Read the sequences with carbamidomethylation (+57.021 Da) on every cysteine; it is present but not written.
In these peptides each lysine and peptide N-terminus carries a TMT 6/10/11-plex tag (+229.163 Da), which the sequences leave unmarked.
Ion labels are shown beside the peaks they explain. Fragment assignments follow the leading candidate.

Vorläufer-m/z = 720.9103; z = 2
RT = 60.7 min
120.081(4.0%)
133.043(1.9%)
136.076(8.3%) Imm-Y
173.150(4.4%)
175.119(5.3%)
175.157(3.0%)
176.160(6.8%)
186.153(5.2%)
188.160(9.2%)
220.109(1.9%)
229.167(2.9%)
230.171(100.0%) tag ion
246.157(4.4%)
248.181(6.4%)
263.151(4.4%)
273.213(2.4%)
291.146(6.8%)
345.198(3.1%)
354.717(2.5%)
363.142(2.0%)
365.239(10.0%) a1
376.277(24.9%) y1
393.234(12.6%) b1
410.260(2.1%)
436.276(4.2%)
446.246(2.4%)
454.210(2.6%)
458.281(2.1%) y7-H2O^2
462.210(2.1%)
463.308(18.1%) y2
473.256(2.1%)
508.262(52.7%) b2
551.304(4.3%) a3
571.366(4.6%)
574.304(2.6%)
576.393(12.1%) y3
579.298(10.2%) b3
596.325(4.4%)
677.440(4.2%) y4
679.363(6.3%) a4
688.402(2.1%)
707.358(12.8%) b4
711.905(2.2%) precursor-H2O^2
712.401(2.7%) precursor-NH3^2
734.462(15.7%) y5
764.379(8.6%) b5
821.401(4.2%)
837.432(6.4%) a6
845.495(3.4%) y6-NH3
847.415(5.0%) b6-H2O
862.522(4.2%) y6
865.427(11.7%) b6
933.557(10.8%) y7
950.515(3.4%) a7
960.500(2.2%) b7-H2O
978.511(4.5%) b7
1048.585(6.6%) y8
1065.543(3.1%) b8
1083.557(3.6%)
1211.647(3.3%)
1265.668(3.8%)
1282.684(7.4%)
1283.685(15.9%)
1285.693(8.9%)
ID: YDAQGTLSK
Confidence: 0.99
Mods: only the fixed ones; Formula: C58[13C]8H107N13[15N]2O20; Calculated monoisotopic mass: 1439.8026 Da; Precursor mass error: +2.4 ppm; Measured neutral mass: 1439.806 Da; Termini: one end was not made by the enzyme

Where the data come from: Biological source: Mus musculus. Sample details: material: spinal cord, Triton X-100 insoluble fraction; extract: 0.5% Triton X-100 insoluble fraction. Digestion enzyme: trypsin. Instrument = Orbitrap Fusion Lumos.